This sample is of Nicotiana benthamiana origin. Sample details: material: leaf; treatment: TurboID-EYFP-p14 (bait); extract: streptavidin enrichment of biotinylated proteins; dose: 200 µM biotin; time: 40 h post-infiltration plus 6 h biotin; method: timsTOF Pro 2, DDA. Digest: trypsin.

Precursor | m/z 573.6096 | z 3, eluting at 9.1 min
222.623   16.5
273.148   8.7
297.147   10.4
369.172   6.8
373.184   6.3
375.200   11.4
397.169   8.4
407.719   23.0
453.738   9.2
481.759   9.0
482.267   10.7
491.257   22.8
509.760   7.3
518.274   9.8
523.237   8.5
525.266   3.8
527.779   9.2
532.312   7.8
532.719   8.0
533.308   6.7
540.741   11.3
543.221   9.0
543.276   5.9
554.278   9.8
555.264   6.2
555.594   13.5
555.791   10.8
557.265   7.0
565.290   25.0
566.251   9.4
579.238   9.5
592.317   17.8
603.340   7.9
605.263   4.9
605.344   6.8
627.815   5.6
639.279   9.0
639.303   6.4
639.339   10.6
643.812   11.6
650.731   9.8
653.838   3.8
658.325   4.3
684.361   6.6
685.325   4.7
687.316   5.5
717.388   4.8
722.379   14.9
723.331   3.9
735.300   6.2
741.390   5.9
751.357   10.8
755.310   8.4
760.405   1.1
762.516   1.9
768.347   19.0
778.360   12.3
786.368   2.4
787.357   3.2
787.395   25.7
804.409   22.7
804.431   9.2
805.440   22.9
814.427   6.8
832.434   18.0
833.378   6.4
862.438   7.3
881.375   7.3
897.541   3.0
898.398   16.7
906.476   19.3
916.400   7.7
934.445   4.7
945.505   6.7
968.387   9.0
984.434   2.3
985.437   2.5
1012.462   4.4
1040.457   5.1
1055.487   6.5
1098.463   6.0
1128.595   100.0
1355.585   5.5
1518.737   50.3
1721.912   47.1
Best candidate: EADVKNEESNAANVTK
Assignment confidence: 90%
PTMs: none
Elemental formula: C69H115N21O30
Calculated monoisotopic mass: 1717.8119 Da
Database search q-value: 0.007
Neutral mass: 1717.807 Da
Ions assigned:
532.312  y5
603.340  y6 +A
717.388  y7 +N
804.431  y8 +S
1518.737  y14
543.276  b5
786.368  b7 +NE
222.623  y4-NH3²⁺
787.395  y8-NH3
523.237  y10-NH3²⁺
643.812  y12-H2O²⁺
751.357  y14-NH3²⁺
397.169  b4-H2O
525.266  b5-H2O
639.303  b6-H2O
768.347  b7-H2O
984.434  b9-H2O
1098.463  b10-H2O
1355.585  b13-NH3
778.360  b15-NH3²⁺
985.437  b9-H2O M+1